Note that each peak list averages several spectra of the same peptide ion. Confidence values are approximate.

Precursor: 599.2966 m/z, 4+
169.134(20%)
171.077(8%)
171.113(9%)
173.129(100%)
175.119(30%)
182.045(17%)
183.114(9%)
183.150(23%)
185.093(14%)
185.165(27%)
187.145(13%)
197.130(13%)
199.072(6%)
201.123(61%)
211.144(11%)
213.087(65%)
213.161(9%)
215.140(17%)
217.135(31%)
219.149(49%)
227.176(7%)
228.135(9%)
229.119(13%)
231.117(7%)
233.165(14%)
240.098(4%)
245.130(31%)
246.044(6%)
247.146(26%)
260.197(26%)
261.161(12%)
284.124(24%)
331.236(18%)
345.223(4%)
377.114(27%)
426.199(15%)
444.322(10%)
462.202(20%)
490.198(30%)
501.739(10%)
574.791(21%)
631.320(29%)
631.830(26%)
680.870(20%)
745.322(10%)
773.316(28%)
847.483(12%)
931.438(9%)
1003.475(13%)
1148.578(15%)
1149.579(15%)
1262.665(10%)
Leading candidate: DM[+15.9949]GGLPDALF[+0.9840]VIDADHEHIAIK, probability 0.90
Mods: oxidation on M2 and deamidation on F10; Formula: C106H164N26O35S; Bond coverage: 10 of 21; Protein: Small ribosomal subunit protein uS2 (rpsB, P0A7V0); Location: 153-174; Order not shown by the fragments: D1-G4, P6-A8, L9-F10, D13-D15, H16-H18, I21-K22
Interpreted peaks:
m/z 199.072: b2-CH4SO
m/z 228.135: internal-GGL
m/z 260.197: y2
m/z 284.124: internal-PDA
m/z 331.236: y3
m/z 377.114: b4
m/z 426.199: b5-CH4SO
m/z 444.322: y4
m/z 462.202: a5
m/z 490.198: b5
m/z 574.791: y10²⁺
m/z 631.320: y11²⁺
m/z 631.830: y11²⁺ isotope
m/z 680.870: y12²⁺
m/z 745.322: a8
m/z 773.316: b8
m/z 847.483: y7
m/z 1148.578: y10
m/z 1149.579: y10 isotope

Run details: Taxonomy: Escherichia coli. The data were collected using HCD fragmentation.